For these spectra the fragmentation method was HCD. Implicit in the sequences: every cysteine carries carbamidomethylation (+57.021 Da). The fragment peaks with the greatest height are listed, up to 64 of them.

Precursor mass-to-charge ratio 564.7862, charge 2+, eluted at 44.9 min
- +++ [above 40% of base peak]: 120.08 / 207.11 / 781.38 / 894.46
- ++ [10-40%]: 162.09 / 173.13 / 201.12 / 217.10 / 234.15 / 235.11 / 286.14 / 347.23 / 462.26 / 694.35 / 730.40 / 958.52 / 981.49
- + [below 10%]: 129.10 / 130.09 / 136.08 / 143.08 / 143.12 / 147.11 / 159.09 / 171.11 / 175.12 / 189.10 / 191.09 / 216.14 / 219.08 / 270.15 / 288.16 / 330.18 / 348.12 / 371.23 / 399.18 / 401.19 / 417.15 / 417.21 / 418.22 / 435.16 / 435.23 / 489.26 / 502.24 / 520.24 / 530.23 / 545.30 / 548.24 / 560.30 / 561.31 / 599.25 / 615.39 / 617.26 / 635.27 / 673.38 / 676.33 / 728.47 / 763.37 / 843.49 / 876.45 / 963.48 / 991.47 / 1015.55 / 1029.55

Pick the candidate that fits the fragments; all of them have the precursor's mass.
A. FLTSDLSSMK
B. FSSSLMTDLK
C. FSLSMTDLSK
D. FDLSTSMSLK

C, that is, FSLSMTDLSK.

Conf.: secure
Peak identities: imm(F) = 120.08, y7 = 781.38, y8 = 894.46, a2 = 207.11, y9 = 981.49, y6 = 694.35, b2 = 235.11, y3 = 347.23, y2 = 234.15, internal SL = 201.12, b2-H2O = 217.10, internal SL-CO = 173.13, y4 = 462.26, b3-H2O = 330.18, internal SMTD = 435.16, y7-H2O = 763.37, y9-H2O = 963.48, internal SM = 219.08, y1 = 147.11, y8-H2O = 876.45, y1-H2O = 129.10, internal MTD = 348.12, internal SLS-H2O = 270.15, internal SLS = 288.16, y2-H2O = 216.14, y1-NH3 = 130.09, internal SM-CO = 191.09, y6-H2O = 676.33, b4 = 435.23, y5-H2O = 545.30